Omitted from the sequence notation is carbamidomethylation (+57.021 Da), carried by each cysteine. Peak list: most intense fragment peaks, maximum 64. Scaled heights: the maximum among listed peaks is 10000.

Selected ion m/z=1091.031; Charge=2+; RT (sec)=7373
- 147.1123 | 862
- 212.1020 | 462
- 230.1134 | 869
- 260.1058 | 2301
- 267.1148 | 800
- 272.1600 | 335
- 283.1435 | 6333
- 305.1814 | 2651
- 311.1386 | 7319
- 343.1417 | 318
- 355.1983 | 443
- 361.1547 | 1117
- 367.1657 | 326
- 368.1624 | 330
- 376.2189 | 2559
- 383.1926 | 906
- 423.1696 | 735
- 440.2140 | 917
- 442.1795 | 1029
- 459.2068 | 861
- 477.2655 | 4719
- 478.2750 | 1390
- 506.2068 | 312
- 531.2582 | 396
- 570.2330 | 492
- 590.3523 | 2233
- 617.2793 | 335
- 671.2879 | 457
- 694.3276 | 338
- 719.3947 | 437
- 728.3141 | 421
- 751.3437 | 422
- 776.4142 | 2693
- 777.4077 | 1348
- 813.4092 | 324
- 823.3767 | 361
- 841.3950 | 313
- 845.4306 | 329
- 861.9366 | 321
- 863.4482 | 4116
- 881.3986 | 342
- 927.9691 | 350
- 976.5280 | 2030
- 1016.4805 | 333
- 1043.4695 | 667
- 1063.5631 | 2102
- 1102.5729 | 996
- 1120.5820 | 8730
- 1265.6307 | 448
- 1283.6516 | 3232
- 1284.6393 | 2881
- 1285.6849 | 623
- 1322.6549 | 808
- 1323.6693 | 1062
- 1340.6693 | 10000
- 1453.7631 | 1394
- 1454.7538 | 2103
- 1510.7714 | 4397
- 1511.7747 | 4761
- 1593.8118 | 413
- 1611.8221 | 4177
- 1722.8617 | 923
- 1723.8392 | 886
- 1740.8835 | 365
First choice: FYMQTGLGYGSLSGEITAGTK - 0.99
Mods: none | Chemical formula: C97H149N23O32S | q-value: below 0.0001 | Taxon: Bdellovibrio bacteriovorus | Stretches of unproven order: F1-Y2, G19-T20
Assignments: 147.1123: y_1; 305.1814: y_3; 376.2189: y_4; 477.2655: y_5; 590.3523: y_6; 719.3947: y_7; 776.4142: y_8; 863.4482: y_9; 976.5280: y_10; 1063.5631: y_11; 1120.5820: y_12; 1283.6516: y_13; 1340.6693: y_14; 1453.7631: y_15; 1510.7714: y_16; 1611.8221: y_17; 311.1386: b_2; 442.1795: b_3; 570.2330: b_4; 671.2879: b_5; 728.3141: b_6; 841.3950: b_7; 845.4306: y_9-H2O; 1102.5729: y_12-H2O; 1265.6307: y_13-H2O; 1322.6549: y_14-H2O; 1593.8118: y_17-H2O; 1722.8617: y_18-NH3; 861.9366: y_18-NH3^2+; 823.3767: b_7-H2O; 1043.4695: b_9-H2O; 283.1435: a_2; 212.1020: int QT-H2O; 230.1134: int QT; 260.1058: int MQ; 272.1600: int TGL; 343.1417: int MQT-H2O; 361.1547: int MQT; 423.1696: int YMQ; 1323.6693: y_14-H2O 13C; 1454.7538: y_15 13C; 1511.7747: y_16 13C

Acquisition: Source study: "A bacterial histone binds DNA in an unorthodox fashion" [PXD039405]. Sample conditions: organism: Bdellovibrio bacteriovorus; material: cells; extract: whole cell extract; method: Q Exactive, HCD, 120 min gradient. Enzyme: trypsin. These are HCD spectra.